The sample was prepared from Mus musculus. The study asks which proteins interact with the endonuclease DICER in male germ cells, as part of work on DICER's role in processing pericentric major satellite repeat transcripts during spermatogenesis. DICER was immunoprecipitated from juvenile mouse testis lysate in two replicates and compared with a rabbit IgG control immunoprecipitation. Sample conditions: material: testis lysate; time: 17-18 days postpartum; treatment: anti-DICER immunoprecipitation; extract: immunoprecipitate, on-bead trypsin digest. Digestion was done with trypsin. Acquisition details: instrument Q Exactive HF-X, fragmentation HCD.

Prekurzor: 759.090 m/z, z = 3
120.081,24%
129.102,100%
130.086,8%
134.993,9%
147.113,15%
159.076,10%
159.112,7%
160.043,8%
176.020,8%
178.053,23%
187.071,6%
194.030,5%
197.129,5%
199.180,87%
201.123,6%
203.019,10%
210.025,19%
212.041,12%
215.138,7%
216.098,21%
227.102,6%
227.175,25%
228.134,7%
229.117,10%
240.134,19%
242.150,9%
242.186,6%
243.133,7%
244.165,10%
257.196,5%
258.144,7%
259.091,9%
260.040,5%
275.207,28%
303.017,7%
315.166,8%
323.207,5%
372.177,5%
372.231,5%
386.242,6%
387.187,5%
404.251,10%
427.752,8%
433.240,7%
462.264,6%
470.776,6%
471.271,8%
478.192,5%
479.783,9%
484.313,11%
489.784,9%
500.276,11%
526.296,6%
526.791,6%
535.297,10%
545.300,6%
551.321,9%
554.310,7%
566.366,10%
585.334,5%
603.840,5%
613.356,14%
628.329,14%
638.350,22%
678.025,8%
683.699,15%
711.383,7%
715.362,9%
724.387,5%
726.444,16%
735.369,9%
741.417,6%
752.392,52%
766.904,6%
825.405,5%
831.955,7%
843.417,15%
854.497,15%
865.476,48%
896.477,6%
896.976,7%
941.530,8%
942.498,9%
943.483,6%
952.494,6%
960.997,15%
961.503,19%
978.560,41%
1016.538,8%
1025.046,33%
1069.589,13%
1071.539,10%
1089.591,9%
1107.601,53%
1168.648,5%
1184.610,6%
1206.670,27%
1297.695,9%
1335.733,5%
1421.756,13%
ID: LIKEELQSQVELLNSFEKK
Posterior probability: 99%
Molecular formula: C102H171N25O33
Intensity explained: 77%
Bond coverage: 17 of 18
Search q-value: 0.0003
Measured neutral mass: 2274.248 Da
Fragment ions: y1 +K at 147.113, y2 +K at 275.207, y3 +E at 404.251, y4 +F at 551.321, y5 +S at 638.350, y6 +N at 752.392, y7 +L at 865.476, y7(2+) at 433.240, y8 +L at 978.560, y8(2+) at 489.784, y9 +E at 1107.601, y9(2+) at 554.310, y10 +V at 1206.670, y10(2+) at 603.840, y12 +SQ at 1421.756, y12(2+) at 711.383, y14(2+) +LQ at 831.955, y15(2+) +E at 896.477, y16(2+) +E at 960.997, y17(2+) +K at 1025.046, y17(3+) at 683.699, b2 +LI at 227.175, b4 +KE at 484.313, b5 +E at 613.356, b6 +L at 726.444, b7 +Q at 854.497, b7(2+) at 427.752, b8 +S at 941.530, b8(2+) at 471.271, b9 +Q at 1069.589, b9(2+) at 535.297, b10 +V at 1168.648, b11 +E at 1297.695, y1-18 at 129.102, y1-17 at 130.086, y2-18 at 257.196, y3-18 at 386.242, y6-17 at 735.369, y9-18 at 1089.591, y9-18(2+) at 545.300, y13-17(2+) at 766.904, y16-17(2+) at 952.494, y17-17(2+) at 1016.538, b8-18(2+) at 462.264, b9-18(2+) at 526.296, a2 at 199.180, internal VE-28 at 201.123, internal EL-28 at 215.138, internal QS at 216.098, internal QV at 228.134, internal VE at 229.117, internal KE-18 at 240.134, internal LQ at 242.150, internal IK at 242.186, internal EL at 243.133, internal KE at 258.144, internal EE at 259.091, internal SQV at 315.166, internal EEL at 372.177, internal KEE at 387.187, internal NSFE at 478.192, imm(F) at 120.081, y15(2+) iso1 at 896.976, y16(2+) iso1 at 961.503